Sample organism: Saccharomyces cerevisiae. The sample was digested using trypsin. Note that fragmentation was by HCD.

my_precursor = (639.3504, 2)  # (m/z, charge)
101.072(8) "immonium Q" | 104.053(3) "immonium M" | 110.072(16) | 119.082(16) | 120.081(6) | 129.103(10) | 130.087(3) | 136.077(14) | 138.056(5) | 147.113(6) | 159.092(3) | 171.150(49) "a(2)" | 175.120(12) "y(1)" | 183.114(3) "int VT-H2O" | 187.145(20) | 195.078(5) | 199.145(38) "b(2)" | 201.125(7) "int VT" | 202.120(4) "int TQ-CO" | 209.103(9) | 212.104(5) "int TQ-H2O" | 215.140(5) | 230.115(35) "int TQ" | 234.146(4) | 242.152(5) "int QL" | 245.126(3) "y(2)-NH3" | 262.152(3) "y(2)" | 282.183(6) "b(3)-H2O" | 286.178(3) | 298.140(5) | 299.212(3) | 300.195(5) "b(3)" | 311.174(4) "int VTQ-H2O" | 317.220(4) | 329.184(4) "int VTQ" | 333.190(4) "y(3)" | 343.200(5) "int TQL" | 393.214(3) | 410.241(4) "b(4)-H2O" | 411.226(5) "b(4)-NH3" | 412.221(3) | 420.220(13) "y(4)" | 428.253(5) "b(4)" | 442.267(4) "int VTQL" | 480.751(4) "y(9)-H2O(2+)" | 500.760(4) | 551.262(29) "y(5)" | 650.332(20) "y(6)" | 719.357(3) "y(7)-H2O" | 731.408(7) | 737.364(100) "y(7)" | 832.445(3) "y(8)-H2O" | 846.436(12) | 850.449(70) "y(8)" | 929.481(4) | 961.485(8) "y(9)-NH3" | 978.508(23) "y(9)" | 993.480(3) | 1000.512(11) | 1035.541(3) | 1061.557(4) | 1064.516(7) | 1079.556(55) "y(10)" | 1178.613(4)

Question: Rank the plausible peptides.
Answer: VVTQLSVMSASR
Confidence: 0.99
Other possibilities: none close